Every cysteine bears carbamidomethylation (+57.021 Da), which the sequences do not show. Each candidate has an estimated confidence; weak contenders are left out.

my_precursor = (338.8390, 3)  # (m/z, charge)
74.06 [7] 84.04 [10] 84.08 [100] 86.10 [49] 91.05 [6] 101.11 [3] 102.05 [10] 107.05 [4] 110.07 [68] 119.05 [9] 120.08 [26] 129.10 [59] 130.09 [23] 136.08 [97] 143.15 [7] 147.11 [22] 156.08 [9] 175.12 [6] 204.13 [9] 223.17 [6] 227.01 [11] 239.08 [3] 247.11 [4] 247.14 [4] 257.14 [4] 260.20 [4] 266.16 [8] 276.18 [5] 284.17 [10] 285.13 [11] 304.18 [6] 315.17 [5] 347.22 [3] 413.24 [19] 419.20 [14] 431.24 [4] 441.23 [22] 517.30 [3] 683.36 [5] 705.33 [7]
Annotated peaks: 74.06 y(1)++; 84.04 imm. E-H2O; 84.08 imm. K-NH3; 101.11 imm. K; 102.05 imm. E; 110.07 imm. H; 120.08 imm. F; 129.10 y(1)-H2O; 130.09 y(1)-NH3; 136.08 imm. Y; 147.11 y(1); 266.16 y(2)-H2O; 284.17 y(2); 431.24 y(3); 705.33 y(5)-H2O
Candidates:
#1 YKEYFHK - 75%
Precursor neutral mass: 1013.495 Da

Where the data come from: Organism of origin: Schistosoma mansoni. Recorded for this sample: material: male posterior third (back end); time: adult, 45 days after mouse infection; sex: male. Digestion: trypsin.